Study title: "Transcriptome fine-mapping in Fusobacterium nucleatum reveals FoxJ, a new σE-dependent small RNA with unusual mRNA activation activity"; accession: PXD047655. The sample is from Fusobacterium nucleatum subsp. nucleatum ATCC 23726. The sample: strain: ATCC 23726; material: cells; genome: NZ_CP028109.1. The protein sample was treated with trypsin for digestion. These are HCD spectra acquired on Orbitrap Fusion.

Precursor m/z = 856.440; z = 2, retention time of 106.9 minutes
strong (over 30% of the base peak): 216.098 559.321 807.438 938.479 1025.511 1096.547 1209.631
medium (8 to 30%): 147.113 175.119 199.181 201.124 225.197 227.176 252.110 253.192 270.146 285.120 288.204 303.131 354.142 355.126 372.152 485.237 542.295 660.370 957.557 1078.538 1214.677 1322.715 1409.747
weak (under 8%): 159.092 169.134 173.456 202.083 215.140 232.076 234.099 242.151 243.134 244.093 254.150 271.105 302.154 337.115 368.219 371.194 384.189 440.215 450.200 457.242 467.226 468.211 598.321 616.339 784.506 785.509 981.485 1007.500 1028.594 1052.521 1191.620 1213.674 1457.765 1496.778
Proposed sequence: TNSSLLASMFTPSSIR (0.99)
Monoisotopic mass: 1710.8611 Da
Explained intensity: 67%
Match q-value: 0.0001
Source protein: DUF2846 domain-containing protein (HMPREF0397_0730, D5RBZ5)
Protein positions: 50-65
Order not shown by the fragments: T1-N2, P12-S14
Fragment annotation: 175.119 = y1, 199.181 = internal LL-CO, 201.124 = internal SL, 202.083 = internal NS, 216.098 = b2, 227.176 = internal LL, 285.120 = b3-H2O, 288.204 = y2, 303.131 = b3, 372.152 = b4-H2O, 485.237 = b5-H2O, 542.295 = y5-NH3, 559.321 = y5, 598.321 = b6-H2O, 660.370 = y6, 807.438 = y7, 938.479 = y8, 1007.500 = y9-H2O, 1025.511 = y9, 1078.538 = y10-H2O, 1096.547 = y10, 1191.620 = y11-H2O, 1209.631 = y11, 1322.715 = y12, 1409.747 = y13, 1496.778 = y14